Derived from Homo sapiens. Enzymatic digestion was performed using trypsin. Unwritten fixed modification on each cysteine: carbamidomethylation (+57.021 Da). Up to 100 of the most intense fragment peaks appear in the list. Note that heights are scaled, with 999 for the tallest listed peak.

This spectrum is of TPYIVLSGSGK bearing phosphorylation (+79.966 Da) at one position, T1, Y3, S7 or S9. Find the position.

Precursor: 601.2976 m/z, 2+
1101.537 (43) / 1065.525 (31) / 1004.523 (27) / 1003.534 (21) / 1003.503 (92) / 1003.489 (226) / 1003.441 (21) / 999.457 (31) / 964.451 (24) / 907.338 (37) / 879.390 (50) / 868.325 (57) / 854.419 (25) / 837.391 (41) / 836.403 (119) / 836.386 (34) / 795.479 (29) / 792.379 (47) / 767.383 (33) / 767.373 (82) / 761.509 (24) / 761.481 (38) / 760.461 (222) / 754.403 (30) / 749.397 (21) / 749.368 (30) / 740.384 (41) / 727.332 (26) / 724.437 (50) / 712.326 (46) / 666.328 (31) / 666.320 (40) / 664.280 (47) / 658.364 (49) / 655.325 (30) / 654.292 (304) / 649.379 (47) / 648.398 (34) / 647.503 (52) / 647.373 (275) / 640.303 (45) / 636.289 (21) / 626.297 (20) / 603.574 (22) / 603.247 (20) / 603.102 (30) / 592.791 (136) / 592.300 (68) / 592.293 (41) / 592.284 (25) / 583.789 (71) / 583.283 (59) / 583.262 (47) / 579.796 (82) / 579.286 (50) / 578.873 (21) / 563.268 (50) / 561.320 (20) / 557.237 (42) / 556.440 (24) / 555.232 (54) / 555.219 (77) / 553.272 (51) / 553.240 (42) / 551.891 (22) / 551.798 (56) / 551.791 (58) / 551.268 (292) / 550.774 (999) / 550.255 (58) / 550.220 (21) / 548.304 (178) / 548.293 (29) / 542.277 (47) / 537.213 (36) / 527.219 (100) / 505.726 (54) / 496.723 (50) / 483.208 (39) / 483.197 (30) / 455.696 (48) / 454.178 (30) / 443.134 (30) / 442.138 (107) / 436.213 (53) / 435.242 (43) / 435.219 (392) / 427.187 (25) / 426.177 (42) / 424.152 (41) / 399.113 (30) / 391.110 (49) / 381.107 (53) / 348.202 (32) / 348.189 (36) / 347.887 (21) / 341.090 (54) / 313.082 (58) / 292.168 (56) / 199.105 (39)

Y3 is the modified position, so the peptide reads TPY(ph)IVLSGSGK. When tested against b2 at 199.105, y10^2 at 550.774 and y9 at 1003.489, the placement at Y3 holds and the placement at T1 does not. Judged by y5 at 435.219, y7 at 647.373 and b5 at 654.292, the fit is to Y3 and not to S7. A fit to y5 at 435.219, y7 at 647.373 and b5 at 654.292 is obtained with Y3 and not with S9.

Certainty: 0.99
Assignments:
b2	199.11
int PY(ph)	341.09
y4	348.19
y5	435.22
b3	442.14
int PY(ph)I	454.18
b4-H2O	537.21
y6	548.30
y10^2	550.77
int PY(ph)IV	553.24
b4	555.22
p-H2O^2	592.29
p-NH3^2	592.79
a5	626.30
y7	647.37
b5	654.29
int PY(ph)IVL	666.33
b6-H2O	749.37
y8	760.46
b6	767.37
b7-H2O	836.40
y9	1003.49